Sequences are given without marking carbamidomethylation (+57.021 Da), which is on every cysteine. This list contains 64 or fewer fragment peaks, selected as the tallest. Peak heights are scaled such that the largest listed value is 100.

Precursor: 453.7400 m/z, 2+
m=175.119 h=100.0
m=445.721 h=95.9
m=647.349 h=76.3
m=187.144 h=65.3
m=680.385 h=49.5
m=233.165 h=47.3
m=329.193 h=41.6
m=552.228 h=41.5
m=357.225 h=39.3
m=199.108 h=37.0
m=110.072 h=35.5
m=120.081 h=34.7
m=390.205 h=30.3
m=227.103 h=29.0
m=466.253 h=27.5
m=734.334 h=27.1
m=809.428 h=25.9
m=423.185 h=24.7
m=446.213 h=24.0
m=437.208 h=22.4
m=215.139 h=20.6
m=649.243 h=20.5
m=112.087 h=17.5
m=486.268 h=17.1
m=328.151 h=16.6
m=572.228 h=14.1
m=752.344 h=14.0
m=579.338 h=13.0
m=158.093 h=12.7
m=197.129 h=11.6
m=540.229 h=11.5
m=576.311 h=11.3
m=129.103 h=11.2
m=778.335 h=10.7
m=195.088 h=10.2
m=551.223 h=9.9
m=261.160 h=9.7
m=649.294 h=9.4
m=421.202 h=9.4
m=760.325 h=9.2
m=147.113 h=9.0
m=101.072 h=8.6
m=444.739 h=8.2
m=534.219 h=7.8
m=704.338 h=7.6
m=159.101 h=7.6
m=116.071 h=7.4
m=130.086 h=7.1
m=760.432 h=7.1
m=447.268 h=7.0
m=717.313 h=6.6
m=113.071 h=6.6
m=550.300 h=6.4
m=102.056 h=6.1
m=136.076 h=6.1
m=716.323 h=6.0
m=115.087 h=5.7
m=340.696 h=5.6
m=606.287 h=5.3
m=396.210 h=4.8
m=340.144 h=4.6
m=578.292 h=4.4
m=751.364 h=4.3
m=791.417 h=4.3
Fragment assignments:
m/z 175.12: y1
m/z 329.19: y3
m/z 466.25: y4
m/z 579.34: y5
m/z 680.39: y6
m/z 340.70: y6(2+)
m/z 809.43: y7
m/z 227.10: b2
m/z 328.15: b3
m/z 578.29: b5
m/z 158.09: y1-NH3
m/z 791.42: y7-H2O
m/z 396.21: y7-H2O(2+)
m/z 199.11: a2
m/z 550.30: a5
m/z 444.74: parent-H2O(2+)
m/z 102.06: imm E
m/z 110.07: imm H
m/z 112.09: imm R-NH3
Match: PETLHPGR, 90%
Elemental formula: C39H63N13O12 | Mass error: -7.1 ppm | Bonds covered: 6 of 7 | Protein: Vitronectin (VTN, P04004) | Precursor neutral mass: 905.465 Da

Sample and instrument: Sample from Homo sapiens. Sample conditions: material: blood plasma. The peptides result from digestion with trypsin. The spectra were recorded with HCD fragmentation.